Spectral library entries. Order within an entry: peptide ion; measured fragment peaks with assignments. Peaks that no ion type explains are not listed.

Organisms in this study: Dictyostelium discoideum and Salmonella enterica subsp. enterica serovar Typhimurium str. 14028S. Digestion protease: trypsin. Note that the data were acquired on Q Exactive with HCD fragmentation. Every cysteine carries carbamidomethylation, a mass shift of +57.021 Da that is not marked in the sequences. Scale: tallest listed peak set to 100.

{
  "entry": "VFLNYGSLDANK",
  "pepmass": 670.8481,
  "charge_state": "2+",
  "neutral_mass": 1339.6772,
  "ms2": [
  {"mz": 1241.604, "intensity": 4, "ion": "y11"},
  {"mz": 1094.539, "intensity": 23, "ion": "y10"},
  {"mz": 981.462, "intensity": 41, "ion": "y9"},
  {"mz": 964.429, "intensity": 4, "ion": "y9-NH3"},
  {"mz": 867.415, "intensity": 33, "ion": "y8"},
  {"mz": 704.355, "intensity": 48, "ion": "y7"},
  {"mz": 647.324, "intensity": 11, "ion": "y6"},
  {"mz": 560.302, "intensity": 6, "ion": "y5"},
  {"mz": 447.216, "intensity": 12, "ion": "y4"},
  {"mz": 373.172, "intensity": 4, "ion": "int(GSLD)"},
  {"mz": 360.226, "intensity": 4, "ion": "b3"},
  {"mz": 332.192, "intensity": 15, "ion": "y3"},
  {"mz": 261.156, "intensity": 27, "ion": "y2"},
  {"mz": 247.143, "intensity": 83, "ion": "b2"},
  {"mz": 228.133, "intensity": 14, "ion": "int(LN)"},
  {"mz": 219.148, "intensity": 91, "ion": "a2"},
  {"mz": 201.122, "intensity": 3, "ion": "int(SL)"},
  {"mz": 183.114, "intensity": 4, "ion": "int(SL-H2O)"},
  {"mz": 173.127, "intensity": 4, "ion": "int(SL-CO)"},
  {"mz": 147.112, "intensity": 14, "ion": "y1"},
  {"mz": 136.075, "intensity": 34, "ion": "immonium Y"},
  {"mz": 129.102, "intensity": 39, "ion": "y1-H2O"},
  {"mz": 120.081, "intensity": 100, "ion": "immonium F"}
]
}
Confidence in the match: 99%

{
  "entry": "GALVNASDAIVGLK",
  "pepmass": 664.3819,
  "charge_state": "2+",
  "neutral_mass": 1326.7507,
  "ms2": [
  {"mz": 1086.610, "intensity": 19, "ion": "y11"},
  {"mz": 987.542, "intensity": 69, "ion": "y10"},
  {"mz": 970.510, "intensity": 4, "ion": "y10-NH3"},
  {"mz": 873.498, "intensity": 35, "ion": "y9"},
  {"mz": 802.466, "intensity": 37, "ion": "y8"},
  {"mz": 715.426, "intensity": 11, "ion": "y7"},
  {"mz": 600.404, "intensity": 13, "ion": "y6"},
  {"mz": 529.368, "intensity": 3, "ion": "y5"},
  {"mz": 438.232, "intensity": 6, "ion": "b5-NH3"},
  {"mz": 416.287, "intensity": 19, "ion": "y4"},
  {"mz": 341.218, "intensity": 13, "ion": "b4"},
  {"mz": 327.201, "intensity": 4, "ion": "int(LVN)"},
  {"mz": 317.217, "intensity": 21, "ion": "y3"},
  {"mz": 313.222, "intensity": 9, "ion": "a4"},
  {"mz": 285.154, "intensity": 31, "ion": "int(VNA)"},
  {"mz": 260.197, "intensity": 3, "ion": "y2"},
  {"mz": 242.149, "intensity": 100, "ion": "b3"},
  {"mz": 214.117, "intensity": 3, "ion": "int(VN)"},
  {"mz": 213.159, "intensity": 7, "ion": "int(LV)"},
  {"mz": 186.086, "intensity": 9, "ion": "int(NA)"},
  {"mz": 185.164, "intensity": 21, "ion": "int(LV-CO)"},
  {"mz": 185.128, "intensity": 3, "ion": "int(AL)"},
  {"mz": 171.112, "intensity": 3, "ion": "int(GL)"},
  {"mz": 147.112, "intensity": 18, "ion": "y1"},
  {"mz": 143.117, "intensity": 23, "ion": "int(GL-CO)"},
  {"mz": 130.086, "intensity": 10, "ion": "y1-NH3"},
  {"mz": 129.102, "intensity": 17, "ion": "y1-H2O"},
  {"mz": 129.066, "intensity": 3, "ion": "b2"},
  {"mz": 101.071, "intensity": 7, "ion": "a2"}
]
}
Confidence in the match: 99%